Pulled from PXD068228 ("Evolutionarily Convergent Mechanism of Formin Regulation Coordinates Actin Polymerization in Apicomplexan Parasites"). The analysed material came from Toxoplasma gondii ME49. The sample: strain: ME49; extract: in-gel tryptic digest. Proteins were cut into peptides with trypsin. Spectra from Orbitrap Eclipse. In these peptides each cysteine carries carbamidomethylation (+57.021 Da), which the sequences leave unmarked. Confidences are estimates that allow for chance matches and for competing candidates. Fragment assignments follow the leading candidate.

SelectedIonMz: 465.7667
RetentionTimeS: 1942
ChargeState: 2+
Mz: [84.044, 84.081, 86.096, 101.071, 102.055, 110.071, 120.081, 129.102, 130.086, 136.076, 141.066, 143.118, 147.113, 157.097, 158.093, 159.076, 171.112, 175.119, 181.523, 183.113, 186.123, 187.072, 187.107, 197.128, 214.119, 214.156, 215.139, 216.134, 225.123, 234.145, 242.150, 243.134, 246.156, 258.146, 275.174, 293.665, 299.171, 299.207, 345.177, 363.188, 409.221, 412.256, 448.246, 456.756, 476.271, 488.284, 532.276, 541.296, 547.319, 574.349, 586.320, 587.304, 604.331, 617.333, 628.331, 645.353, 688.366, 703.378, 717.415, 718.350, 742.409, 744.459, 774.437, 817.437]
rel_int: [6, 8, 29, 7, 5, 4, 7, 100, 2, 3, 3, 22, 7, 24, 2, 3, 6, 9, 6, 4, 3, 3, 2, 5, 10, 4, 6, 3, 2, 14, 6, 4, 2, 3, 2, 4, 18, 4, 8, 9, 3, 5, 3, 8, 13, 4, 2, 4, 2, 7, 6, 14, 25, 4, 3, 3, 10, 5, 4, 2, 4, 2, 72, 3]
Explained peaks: 84.04 -> immonium E-H2O, 84.08 -> immonium K-NH3, 86.10 -> immonium L/I, 101.07 -> immonium Q, 102.06 -> immonium E, 129.10 -> a2, 130.09 -> y1-NH3, 143.12 -> int(GI-CO), 147.11 -> y1, 157.10 -> b2, 171.11 -> int(GI), 186.12 -> a3, 214.12 -> b3, 214.16 -> int(IQ-CO), 215.14 -> int(IE-CO), 216.13 -> y2-H2O, 225.12 -> int(IE-H2O), 234.15 -> y2, 242.15 -> int(IQ), 243.13 -> int(IE), 293.67 -> y5-H2O^2, 299.17 -> int(GIQ), 345.18 -> y3-H2O, 363.19 -> y3, 412.26 -> int(GIQI), 456.76 -> precursor-H2O^2, 476.27 -> y4, 586.32 -> y5-H2O, 587.30 -> y5-NH3, 604.33 -> y5, 717.42 -> y6, 774.44 -> y7
Best match: GVGIQIESK
Estimated confidence: 99%
Mods: none | Monoisotopic mass: 929.5182 Da | Matched intensity: 79% | Protein's organism: Toxoplasma gondii | Measured neutral mass: 929.519 Da | Order not shown by the fragments: G1-V2